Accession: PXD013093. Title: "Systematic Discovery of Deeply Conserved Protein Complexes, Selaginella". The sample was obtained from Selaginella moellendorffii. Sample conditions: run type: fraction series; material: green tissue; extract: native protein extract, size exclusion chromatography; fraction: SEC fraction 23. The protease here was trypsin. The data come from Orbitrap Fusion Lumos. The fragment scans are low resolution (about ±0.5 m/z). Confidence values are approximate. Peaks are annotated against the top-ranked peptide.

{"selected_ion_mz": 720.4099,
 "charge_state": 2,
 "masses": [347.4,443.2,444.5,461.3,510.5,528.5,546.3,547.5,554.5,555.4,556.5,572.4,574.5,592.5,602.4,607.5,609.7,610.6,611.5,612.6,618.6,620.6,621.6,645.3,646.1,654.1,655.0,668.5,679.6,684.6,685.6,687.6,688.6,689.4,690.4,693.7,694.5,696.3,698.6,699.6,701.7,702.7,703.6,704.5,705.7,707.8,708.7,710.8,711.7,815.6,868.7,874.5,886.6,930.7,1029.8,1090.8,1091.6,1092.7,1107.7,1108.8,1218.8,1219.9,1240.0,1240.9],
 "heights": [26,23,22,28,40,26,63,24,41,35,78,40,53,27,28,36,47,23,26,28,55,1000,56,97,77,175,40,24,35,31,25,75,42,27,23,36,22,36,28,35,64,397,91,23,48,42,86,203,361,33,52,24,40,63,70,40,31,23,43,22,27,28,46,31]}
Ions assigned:
347.4 → y(3)
444.5 → y(4)
687.6 → y(6)
815.6 → y(7)
930.7 → y(8)
1029.8 → y(9)
1240.0 → y(11)
620.6 → y(11)++
510.5 → b(5)
868.7 → b(8)
554.5 → y(5)-H2O
607.5 → b(6)-H2O
711.7 → precursor-H2O++
688.6 → y(6) 13C
1240.9 → y(11) 13C
Possible sequences:
1. SIPIVDKDQPTVK, 99%
Mods: none; Formula: C64H110N16O21; Monoisotopic mass: 1438.8031 Da; Share of listed intensity explained: 43%; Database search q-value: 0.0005; Source protein: CBS domain-containing protein (SELMODRAFT_139940, D8QN43); Position in protein: 237-249; Protein's organism: Selaginella moellendorffii